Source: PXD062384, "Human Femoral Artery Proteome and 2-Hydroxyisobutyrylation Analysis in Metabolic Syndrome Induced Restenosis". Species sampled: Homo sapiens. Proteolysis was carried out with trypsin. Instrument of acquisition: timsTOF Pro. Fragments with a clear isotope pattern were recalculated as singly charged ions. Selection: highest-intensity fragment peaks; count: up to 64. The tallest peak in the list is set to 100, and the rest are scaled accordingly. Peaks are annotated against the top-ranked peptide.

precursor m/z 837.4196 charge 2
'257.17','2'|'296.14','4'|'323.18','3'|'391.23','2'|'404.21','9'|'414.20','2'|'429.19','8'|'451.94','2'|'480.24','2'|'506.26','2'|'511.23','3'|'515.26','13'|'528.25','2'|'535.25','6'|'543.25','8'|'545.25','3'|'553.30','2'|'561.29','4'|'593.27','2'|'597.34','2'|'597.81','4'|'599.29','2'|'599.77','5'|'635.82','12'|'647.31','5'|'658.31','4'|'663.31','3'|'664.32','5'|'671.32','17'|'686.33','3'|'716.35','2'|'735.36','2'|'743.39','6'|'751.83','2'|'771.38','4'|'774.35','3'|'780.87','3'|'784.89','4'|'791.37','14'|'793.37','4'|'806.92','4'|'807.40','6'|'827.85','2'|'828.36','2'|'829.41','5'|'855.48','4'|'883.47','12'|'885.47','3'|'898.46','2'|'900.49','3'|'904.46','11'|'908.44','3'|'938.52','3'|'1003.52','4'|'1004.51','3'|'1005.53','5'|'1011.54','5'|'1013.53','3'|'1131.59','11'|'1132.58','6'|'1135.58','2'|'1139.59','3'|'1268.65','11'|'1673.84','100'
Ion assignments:
y3 +EQK 404.21
y4 +M 535.25
y5 +Q 663.31
y6 +Q 791.37
y7 +I 904.46
y8 +V 1003.52
y9 +Q 1131.59
y10 +H 1268.65
y11²⁺ +Y 716.35
y12²⁺ +E 780.87
b4 543.25
b5 +Q 671.32
b7 +VI 883.47
b8 +Q 1011.54
b8²⁺ 506.26
b9 +Q 1139.59
b10²⁺ +M 635.82
y6-NH3 774.35
b9-H2O²⁺ 561.29
a4 515.26
precursor 1673.84
int(YHQ) 429.19
int(YHQV) 528.25
Potential peptides: {"LEYHQVIQQMEQK": "99%"}
Elemental formula: C73H116N20O23S; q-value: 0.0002; Protein match: Nucleobindin-2 (NUCB2, P80303); Location: 387-399; Organism: Homo sapiens; Order taken from the database: E11-K13